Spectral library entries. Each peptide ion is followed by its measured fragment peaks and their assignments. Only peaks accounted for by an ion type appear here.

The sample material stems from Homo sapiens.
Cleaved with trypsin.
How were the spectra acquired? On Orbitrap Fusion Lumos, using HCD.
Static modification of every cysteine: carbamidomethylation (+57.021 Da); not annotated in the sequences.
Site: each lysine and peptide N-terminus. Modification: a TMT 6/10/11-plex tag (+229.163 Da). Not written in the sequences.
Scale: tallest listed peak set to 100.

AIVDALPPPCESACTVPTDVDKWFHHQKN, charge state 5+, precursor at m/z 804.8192
-----
230.169 = 12 whole tag
258.090 = 6 int(PC)
301.207 = 9 b1
378.220 = 9 y4^2
414.291 = 15 b2
490.318 = 9 y2
513.357 = 7 b3
528.306 = 5 y8^3
581.240 = 5 int(PPPCE)
618.376 = 10 y3
628.386 = 71 b4
699.423 = 100 b5
704.046 = 19 y13^3
704.380 = 27 y13^3 iso1
755.433 = 12 y4
784.509 = 11 a6
791.952 = 13 y8^2
812.507 = 81 b6
892.494 = 7 y5
899.002 = 6 y10^2
1005.489 = 6 y21^3
1005.826 = 17 y21^3 iso1
1037.842 = 7 y22^3
1047.054 = 15 y13-NH3^2
1055.562 = 39 y13^2
1056.065 = 58 y13^2 iso1
-----
Match probability: 99%

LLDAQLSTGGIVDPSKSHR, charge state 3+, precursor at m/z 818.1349
-----
110.071 = 18 imm(H)
175.119 = 21 y1
230.170 = 42 whole tag
315.258 = 6 a1
343.254 = 13 b1
456.338 = 7 b2
470.780 = 100 y6^2
571.365 = 18 b3
642.400 = 10 b4
770.457 = 24 b5
883.539 = 11 b6
940.551 = 35 y6
941.519 = 7 y16^2
970.580 = 7 b7
1185.662 = 9 b10
1512.844 = 10 b13
-----
Match probability: 99%

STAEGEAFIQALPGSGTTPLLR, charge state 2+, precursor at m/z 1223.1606
-----
175.119 = 26 y1
230.169 = 37 whole tag
289.205 = 8 a1
317.203 = 18 b1
390.256 = 8 a2
418.252 = 25 b2
461.293 = 11 a3
481.317 = 10 y4-NH3
489.287 = 22 b3
498.342 = 15 y4
590.334 = 17 a4
618.329 = 41 b4
675.352 = 17 b5
776.397 = 13 a6
804.394 = 42 b6
847.432 = 8 a7
875.433 = 59 b7
981.537 = 11 y10-NH3
994.500 = 11 a8
998.563 = 100 y10
1022.502 = 50 b8
1111.647 = 15 y11
1135.585 = 26 b9
1182.681 = 21 y12
1214.658 = 36 prec-NH3^2
1263.638 = 21 b10
1310.745 = 19 y13
1334.681 = 24 b11
1423.823 = 11 y14
1447.762 = 22 b12
1448.766 = 22 b12 iso1
-----
Match probability: 99%

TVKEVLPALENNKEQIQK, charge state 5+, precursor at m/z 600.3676
-----
169.097 = 5 int(PA)
230.171 = 20 whole tag
376.277 = 21 y1
394.276 = 4 b3^2
458.798 = 31 b4^2
487.308 = 10 y2-NH3
504.335 = 42 y2
508.332 = 54 b5^2
555.867 = 4 b6-H2O^2
564.874 = 100 b6^2
613.399 = 11 b7^2
616.394 = 9 y6^2
617.418 = 17 y3
648.919 = 91 b8^2
673.414 = 10 y7^2
705.460 = 20 b9^2
715.394 = 6 int(ENNK)
721.923 = 4 y8-NH3^2
722.425 = 5 y8-NH3^2 iso1
728.448 = 5 y4-NH3
730.435 = 23 y8^2
745.475 = 7 y4
751.786 = 5 b14^3
752.120 = 9 b14^3 iso1
769.980 = 11 b10^2
785.949 = 4 y9-H2O^2
786.446 = 9 y9-NH3^2
794.470 = 9 b15^3
794.958 = 15 y9^2
851.498 = 4 y10^2
874.520 = 6 y5
935.540 = 4 y12^2
1128.734 = 5 b6
-----
Match probability: 99%